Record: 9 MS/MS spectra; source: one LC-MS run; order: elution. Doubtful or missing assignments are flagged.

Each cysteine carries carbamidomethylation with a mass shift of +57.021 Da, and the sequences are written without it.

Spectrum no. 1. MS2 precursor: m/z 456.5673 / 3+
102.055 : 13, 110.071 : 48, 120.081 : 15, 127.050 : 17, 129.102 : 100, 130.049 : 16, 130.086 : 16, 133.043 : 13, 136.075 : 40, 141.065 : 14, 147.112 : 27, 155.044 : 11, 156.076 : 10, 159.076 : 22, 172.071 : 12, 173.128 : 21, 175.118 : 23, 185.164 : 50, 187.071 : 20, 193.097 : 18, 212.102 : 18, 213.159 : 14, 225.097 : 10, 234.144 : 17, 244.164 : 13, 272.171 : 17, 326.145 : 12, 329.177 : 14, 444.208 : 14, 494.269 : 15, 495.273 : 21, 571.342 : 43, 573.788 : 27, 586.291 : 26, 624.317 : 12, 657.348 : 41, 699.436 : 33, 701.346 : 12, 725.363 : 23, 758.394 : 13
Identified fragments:
imm C(cam)	133.043
b2-17	155.044
b2	172.071
y1	175.118
y2	272.171
y5^2	329.177
y5	657.348
y6	758.394
Proposed peptide: GNPNNLTPCKPR - good

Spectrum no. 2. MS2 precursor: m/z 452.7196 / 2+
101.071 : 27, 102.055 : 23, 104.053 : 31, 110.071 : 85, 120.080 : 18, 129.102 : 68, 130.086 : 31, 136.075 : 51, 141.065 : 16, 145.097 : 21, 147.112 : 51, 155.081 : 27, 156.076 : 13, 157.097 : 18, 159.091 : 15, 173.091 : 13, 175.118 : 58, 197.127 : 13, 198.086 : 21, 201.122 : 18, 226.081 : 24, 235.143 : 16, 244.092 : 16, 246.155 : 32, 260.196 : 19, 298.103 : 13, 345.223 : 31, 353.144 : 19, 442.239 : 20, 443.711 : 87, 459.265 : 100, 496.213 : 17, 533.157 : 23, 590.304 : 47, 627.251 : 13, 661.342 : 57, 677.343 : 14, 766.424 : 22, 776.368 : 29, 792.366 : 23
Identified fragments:
a1	101.071
imm M	104.053
y1	175.118
b2-18	226.081
b2	244.092
y2	246.155
b3-17	298.103
y3	345.223
y4-17	442.239
parent-18^2	443.711
y4	459.265
y5	590.304
y6	661.342
y7	776.368
Proposed peptide: QDAMNVAR - firm

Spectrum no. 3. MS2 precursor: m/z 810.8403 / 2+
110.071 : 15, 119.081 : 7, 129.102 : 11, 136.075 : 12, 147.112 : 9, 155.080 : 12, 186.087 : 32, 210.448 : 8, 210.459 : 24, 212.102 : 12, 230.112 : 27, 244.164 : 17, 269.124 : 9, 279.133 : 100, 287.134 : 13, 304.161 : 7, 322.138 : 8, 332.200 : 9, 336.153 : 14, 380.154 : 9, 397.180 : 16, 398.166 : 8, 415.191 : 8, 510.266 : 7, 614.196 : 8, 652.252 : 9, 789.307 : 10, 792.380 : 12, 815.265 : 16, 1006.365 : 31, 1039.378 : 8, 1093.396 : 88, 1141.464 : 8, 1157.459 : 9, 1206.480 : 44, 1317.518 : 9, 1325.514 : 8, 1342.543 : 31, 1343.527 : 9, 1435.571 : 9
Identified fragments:
imm H	110.071
imm Y	136.075
internal GP	155.080
b2	186.087
internal GGP	212.102
internal TQ	230.112
b3-18	269.124
y2	279.133
b3	287.134
y3	336.153
b4-18	397.180
b4-17	398.166
b4	415.191
b5-18	510.266
y7	652.252
y8	789.307
y10	1006.365
y11	1093.396
b11	1141.464
y12	1206.480
y13-17	1317.518
b14-17	1325.514
b14	1342.543
y14	1435.571
Proposed peptide: ANTQISGCHGDSGGPY - firm

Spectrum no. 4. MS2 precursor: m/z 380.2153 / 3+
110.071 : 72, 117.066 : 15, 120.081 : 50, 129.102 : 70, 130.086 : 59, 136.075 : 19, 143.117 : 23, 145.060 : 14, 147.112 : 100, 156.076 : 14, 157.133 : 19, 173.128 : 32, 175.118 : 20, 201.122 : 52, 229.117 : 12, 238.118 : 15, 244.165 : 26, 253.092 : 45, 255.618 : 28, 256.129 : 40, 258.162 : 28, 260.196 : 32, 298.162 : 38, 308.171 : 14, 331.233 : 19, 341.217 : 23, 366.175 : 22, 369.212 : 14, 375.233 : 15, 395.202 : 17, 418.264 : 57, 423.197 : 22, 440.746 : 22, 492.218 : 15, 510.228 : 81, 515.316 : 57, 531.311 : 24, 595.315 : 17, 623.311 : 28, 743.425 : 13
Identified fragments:
imm H	110.071
a2	117.066
y1-18	129.102
y1-17	130.086
b2	145.060
y1	147.112
y4-17^2	201.122
internal DL	229.117
internal PSA-18	238.118
internal HD	253.092
b5^2	255.618
internal PSA	256.129
y5^2	258.162
y2	260.196
internal GIH	308.171
y3	331.233
internal IHD	366.175
internal LPSA	369.212
b4	395.202
y4	418.264
internal GIHD	423.197
y8^2	440.746
b5-18	492.218
b5	510.228
y5	515.316
a6	595.315
b6	623.311
y7	743.425
Proposed peptide: SGIHDLPSAIK at M+1 - firm

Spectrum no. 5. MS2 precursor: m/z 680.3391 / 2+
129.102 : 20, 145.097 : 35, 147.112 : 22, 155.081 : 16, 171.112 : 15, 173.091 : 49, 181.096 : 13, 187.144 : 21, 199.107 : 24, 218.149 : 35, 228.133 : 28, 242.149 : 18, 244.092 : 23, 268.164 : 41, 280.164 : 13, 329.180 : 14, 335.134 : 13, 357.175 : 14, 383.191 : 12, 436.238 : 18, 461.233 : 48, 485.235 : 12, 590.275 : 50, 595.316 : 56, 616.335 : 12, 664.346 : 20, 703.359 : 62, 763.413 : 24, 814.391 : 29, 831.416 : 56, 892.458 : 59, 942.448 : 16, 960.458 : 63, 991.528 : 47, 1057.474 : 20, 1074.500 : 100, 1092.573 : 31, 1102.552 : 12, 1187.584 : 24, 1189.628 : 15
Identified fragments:
y1-18	129.102
a2	145.097
y1	147.112
b2-18	155.081
b2	173.091
y2	218.149
internal LN	228.133
internal QL	242.149
internal NE	244.092
b3-18	268.164
y3-18	329.180
internal LNE	357.175
b4-17	383.191
y4	461.233
internal LNEQ	485.235
y5	590.275
y6	703.359
y7-17	814.391
y7	831.416
y8-18	942.448
y8	960.458
y9-17	1057.474
y9	1074.500
y10	1187.584
Proposed peptide: ATLNEQLENEAK - firm

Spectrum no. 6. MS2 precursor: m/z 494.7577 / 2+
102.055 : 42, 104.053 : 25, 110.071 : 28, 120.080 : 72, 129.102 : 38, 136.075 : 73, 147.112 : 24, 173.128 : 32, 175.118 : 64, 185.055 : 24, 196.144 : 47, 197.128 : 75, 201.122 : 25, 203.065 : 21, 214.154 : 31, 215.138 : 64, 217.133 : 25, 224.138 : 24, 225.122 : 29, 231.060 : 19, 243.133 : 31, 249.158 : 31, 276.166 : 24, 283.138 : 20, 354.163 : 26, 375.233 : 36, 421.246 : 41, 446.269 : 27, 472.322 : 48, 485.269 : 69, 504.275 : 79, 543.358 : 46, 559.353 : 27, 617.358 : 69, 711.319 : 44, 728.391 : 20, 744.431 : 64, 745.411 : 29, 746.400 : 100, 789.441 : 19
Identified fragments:
y1	175.118
a2	203.065
b2	231.060
y4	472.322
y5	543.358
Proposed peptide: DDNTAALLR - fair

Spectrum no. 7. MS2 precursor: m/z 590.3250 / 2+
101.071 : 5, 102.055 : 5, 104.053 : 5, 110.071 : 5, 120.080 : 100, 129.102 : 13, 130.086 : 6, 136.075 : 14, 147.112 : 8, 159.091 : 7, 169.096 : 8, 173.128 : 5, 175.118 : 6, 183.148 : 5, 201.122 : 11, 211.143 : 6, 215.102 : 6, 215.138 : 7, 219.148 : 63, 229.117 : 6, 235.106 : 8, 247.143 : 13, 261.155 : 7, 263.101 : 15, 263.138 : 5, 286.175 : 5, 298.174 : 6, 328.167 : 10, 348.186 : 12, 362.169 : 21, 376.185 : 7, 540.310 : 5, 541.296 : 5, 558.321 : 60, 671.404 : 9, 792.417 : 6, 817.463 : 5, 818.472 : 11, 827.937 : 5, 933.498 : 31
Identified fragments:
imm F	120.080
y1-18	129.102
y1-17	130.086
y1	147.112
internal LS-28	173.128
internal LP-28	183.148
internal LS	201.122
internal LP	211.143
internal VD	215.102
a2	219.148
internal DF-28	235.106
b2	247.143
y2	261.155
internal DF	263.101
internal PLS	298.174
y3	348.186
b3	362.169
internal DFL	376.185
y5-18	540.310
y5-17	541.296
y5	558.321
y6	671.404
y7	818.472
y8	933.498
Proposed peptide: FVDFLPLSNK - firm

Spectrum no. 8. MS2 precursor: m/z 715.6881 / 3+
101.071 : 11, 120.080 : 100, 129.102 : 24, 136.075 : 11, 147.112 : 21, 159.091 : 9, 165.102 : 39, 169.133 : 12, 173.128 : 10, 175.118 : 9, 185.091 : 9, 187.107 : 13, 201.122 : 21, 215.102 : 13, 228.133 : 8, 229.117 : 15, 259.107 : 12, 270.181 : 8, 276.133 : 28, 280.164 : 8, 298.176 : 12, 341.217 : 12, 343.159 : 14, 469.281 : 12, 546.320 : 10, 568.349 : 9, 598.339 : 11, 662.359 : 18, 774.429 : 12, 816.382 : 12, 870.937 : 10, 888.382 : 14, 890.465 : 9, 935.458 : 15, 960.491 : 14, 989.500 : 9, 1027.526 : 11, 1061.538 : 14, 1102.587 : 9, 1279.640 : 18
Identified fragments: nothing assigned
Proposed peptide: unidentified

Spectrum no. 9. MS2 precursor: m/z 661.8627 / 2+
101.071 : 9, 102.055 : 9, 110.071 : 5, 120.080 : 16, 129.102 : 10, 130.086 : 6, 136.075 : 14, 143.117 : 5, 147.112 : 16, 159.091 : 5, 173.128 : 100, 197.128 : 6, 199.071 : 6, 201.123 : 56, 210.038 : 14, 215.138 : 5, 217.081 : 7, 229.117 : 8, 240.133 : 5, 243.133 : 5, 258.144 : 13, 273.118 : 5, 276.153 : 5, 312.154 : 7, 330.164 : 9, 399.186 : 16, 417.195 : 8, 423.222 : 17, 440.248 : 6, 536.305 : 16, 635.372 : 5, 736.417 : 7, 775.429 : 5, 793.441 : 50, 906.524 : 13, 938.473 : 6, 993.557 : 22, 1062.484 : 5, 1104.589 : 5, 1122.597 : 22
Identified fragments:
imm E	102.055
imm F	120.080
y1-18	129.102
y1-17	130.086
y1	147.112
a2	173.128
internal ES-18	199.071
b2	201.123
internal LE-28	215.138
internal ES	217.081
internal LE	243.133
y2-18	258.144
y2	276.153
b3-18	312.154
b3	330.164
b4-18	399.186
b4	417.195
y3	423.222
y4	536.305
y5	635.372
y6	736.417
y7-18	775.429
y7	793.441
y8	906.524
y9	993.557
y10-18	1104.589
y10	1122.597
Proposed peptide: SLESIGTVLFEK - firm

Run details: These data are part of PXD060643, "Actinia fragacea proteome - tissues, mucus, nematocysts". Derived from Actinia fragacea. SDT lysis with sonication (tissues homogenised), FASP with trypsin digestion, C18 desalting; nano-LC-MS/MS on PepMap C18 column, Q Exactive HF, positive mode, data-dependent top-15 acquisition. Recorded for this sample: extract: SDT buffer protein extract, trypsin digest. The protease used was trypsin. The instrument in this experiment was Q Exactive HF.